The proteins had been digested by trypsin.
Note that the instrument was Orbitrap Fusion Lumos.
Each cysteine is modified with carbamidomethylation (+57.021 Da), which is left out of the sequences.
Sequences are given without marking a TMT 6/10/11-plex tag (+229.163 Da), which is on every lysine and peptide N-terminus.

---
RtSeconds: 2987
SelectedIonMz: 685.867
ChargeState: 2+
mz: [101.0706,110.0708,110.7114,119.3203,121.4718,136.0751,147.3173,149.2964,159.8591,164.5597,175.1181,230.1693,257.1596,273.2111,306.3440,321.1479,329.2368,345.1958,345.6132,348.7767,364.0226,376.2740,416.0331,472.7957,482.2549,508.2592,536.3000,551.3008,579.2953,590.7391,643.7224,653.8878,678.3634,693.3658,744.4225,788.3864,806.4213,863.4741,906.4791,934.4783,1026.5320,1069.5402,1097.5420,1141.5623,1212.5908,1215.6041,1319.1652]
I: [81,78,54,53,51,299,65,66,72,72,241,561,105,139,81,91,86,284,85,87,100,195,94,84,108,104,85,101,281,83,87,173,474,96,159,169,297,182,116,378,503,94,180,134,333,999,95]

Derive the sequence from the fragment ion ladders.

Given a precursor m/z of 685.867 and a charge of 2+, the neutral mass equals 1369.719 Da.

y ions in order from the C-terminus, measured from water plus a proton (19.018):
y1 175.1181: +156.1003 = R
y ion 693.3658: +518.2477 = unidentified residues
y ion 863.4741: +170.1083 = a gap that may be A + V, or G + L/I (this step gives no order)
y ion 1026.5320: +163.0579 = Y
Delta mass, final y ion to intact peptide (MH+): 344.19 = D with the terminal +229.16

b ions, from the N-terminus, starting at a proton (1.007):
b1 345.1958: +344.1885 = D with the terminal +229.16
b2 508.2592: +163.0634 = Y
b3 579.2953: +71.0361 = A
b4 678.3634: +99.0681 = V
b5 806.4213: +128.0579 = Q
b6 934.4783: +128.0570 = Q
b7 1097.5420: +163.0637 = Y
The gap from the last b ion to the whole peptide (MH+, less water) is 255.17, which corresponds to a gap that may be R + V (this step gives no order)

Given the precursor mass, the b ion at 1097.5420 and the y ion at 175.1181 break bonds that are 99.07 apart: V

The match is the peptide DYAVQQYVR. Its calculated mass is 1369.719 Da.

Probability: 0.99
Assigned peaks:
101.0706 imm Q
136.0751 imm Y
175.1181 y1
230.1693 whole tag
257.1596 y2-NH3
345.1958 b1
508.2592 b2
551.3008 a3
579.2953 b3
678.3634 b4
693.3658 y5
806.4213 b5
863.4741 y7
906.4791 a6
934.4783 b6
1026.5320 y8
1069.5402 a7
1097.5420 b7